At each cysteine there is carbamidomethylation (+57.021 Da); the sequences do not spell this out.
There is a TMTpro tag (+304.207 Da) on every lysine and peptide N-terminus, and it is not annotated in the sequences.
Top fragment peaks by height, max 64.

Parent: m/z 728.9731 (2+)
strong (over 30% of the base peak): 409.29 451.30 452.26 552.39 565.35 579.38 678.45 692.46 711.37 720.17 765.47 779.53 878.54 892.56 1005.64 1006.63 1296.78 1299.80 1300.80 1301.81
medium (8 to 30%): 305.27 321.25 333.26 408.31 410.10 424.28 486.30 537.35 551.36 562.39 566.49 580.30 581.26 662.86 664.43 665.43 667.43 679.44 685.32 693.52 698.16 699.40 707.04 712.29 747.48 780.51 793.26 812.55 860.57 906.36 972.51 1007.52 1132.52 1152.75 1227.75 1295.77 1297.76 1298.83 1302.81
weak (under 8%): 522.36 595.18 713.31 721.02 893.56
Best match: FLLSLQK (confidence 0.99)
Modifications: only the fixed ones; Chemical formula: C57[13C]14H119N11[15N]4O16; Monoisotopic mass: 1455.9310 Da; Mass error: +0.4 ppm; Explained intensity: 44%; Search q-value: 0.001; Source protein: Histone-lysine N-methyltransferase SETD2 (SETD2, Q9BYW2); Location: 1356-1362; Species: Homo sapiens; Measured neutral mass: 1455.932 Da; Order taken from the database: none
Fragment annotation:
424.28: a1+
451.30: y1+
537.35: a2+
562.39: y2-NH3+
565.35: b2+
566.49: b2+ isotope
579.38: y2+
580.30: y2+ isotope
678.45: b3+
679.44: b3+ isotope
692.46: y3+
693.52: y3+ isotope
720.17: precursor-H2O++
747.48: b4-H2O+
765.47: b4+
779.53: y4+
780.51: y4+ isotope
860.57: b5-H2O+
878.54: b5+
892.56: y5+
893.56: y5+ isotope
1005.64: y6+

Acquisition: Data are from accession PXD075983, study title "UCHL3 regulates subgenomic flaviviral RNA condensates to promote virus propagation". The sample was prepared from Homo sapiens. Peptides were produced with trypsin as the protease. Recorded with CID fragmentation (instrument: Q Exactive HF). MS2 resolution: low (0.5 m/z tolerance).